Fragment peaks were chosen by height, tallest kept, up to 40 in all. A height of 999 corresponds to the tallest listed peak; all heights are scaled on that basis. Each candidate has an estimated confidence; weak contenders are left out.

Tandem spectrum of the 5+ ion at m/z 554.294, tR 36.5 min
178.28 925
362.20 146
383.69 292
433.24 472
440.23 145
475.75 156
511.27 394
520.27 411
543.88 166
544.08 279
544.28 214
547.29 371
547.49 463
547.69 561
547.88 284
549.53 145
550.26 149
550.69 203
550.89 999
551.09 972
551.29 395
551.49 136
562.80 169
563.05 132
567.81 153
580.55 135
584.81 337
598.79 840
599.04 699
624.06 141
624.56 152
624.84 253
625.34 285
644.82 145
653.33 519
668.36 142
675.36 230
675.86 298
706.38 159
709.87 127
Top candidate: MRINHNIAALNTLNRLSSNNSASQK, probability 0.90
Chemical formula: C113H195N41O38S
Monoisotopic mass: 2766.4307 Da
Intensity explained: 51%
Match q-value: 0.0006
Taxon: Bacillus subtilis
Residues whose order the peaks leave open: M1-N6, N14-N20, S23-K25
Peaks accounted for:
550.89 prec-NH3^5
551.09 prec-NH3^5 13C
653.33 y12++
433.24 y4+
520.27 y5+
551.29 prec-NH3^5 13C2
511.27 b9++
675.86 b12++ 13C
383.69 b6++
625.34 b11++ 13C
624.84 b11++
675.36 b12++
550.69 prec-H2O^5
475.75 b8++
567.81 b10++
362.20 y3+
440.23 b7++
644.82 y12-NH3++
551.49 prec-NH3^5 13C3
709.87 y13++

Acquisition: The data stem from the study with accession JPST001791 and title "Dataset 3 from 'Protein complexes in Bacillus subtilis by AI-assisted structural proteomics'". Derived from Bacillus subtilis subsp. subtilis str. 168. Conditions of this sample: strain: 168; material: cells, soluble proteome; treatment: in-cell crosslinking with DSSO; extract: crosslinked peptides enriched by cation exchange and size exclusion chromatography. The peptides result from digestion with trypsin. What were the spectra measured on? Orbitrap Fusion Lumos.